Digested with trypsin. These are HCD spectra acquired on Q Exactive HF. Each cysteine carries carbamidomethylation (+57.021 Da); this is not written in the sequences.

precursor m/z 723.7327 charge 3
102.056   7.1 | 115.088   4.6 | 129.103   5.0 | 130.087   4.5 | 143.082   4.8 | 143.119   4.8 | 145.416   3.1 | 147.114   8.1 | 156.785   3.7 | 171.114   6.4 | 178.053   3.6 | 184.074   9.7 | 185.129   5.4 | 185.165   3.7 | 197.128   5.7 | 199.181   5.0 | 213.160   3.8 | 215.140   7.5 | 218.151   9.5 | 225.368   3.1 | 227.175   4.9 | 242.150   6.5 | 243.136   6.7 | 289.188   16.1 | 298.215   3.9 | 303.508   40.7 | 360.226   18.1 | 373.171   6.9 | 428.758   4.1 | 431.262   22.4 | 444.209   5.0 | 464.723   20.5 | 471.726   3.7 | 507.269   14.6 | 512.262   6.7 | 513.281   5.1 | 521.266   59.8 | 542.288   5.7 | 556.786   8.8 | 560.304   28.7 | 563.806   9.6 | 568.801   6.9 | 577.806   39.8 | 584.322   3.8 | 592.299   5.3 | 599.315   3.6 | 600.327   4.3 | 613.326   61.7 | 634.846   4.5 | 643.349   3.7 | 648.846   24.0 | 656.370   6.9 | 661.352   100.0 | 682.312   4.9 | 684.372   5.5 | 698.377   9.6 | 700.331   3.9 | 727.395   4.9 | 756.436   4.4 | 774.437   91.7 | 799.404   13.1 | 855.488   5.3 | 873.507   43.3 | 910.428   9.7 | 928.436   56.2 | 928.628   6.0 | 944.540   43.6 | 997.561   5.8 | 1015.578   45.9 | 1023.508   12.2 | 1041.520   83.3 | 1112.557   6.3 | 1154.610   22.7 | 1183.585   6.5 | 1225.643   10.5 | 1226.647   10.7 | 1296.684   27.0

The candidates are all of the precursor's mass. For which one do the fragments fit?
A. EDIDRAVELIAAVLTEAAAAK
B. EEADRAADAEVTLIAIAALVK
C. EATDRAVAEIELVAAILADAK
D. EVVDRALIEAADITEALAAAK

EDIDRAVELIAAVLTEAAAAK, listed as A. The number of matched b and y ions is 24 for A, 1 for B, 2 for C and 9 for D.

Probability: 0.99
Peak annotations: 147.114 = y1, 218.151 = y2, 289.188 = y3, 360.226 = y4, 431.262 = y5, 560.304 = y6, 661.352 = y7, 774.437 = y8, 873.507 = y9, 944.540 = y10, 1015.578 = y11, 700.331 = b6, 799.404 = b7, 928.436 = b8, 464.723 = b8++, 1041.520 = b9, 521.266 = b9++, 1154.610 = b10, 577.806 = b10++, 1225.643 = b11, 613.326 = b11++, 1296.684 = b12, 648.846 = b12++, 698.377 = b13++, 129.103 = y1-H2O, 130.087 = y1-NH3, 542.288 = y6-H2O, 643.349 = y7-H2O, 756.436 = y8-H2O, 855.488 = y9-H2O, 997.561 = y11-H2O, 682.312 = b6-H2O, 910.428 = b8-H2O, 1023.508 = b9-H2O, 512.262 = b9-H2O++, 568.801 = b10-H2O++, 102.056 = a1, 115.088 = internal AA-CO, 143.082 = internal AA, 143.119 = internal AV-CO, 171.114 = internal AV, 185.129 = internal IA, 185.165 = internal VL-CO, 197.128 = internal LT-H2O, 199.181 = internal LI-CO, 213.160 = internal VL, 215.140 = internal LT, 227.175 = internal LI, 242.150 = internal AAV, 243.136 = internal EL, 298.215 = internal LIA, 373.171 = internal TEAA, 1226.647 = b11 iso1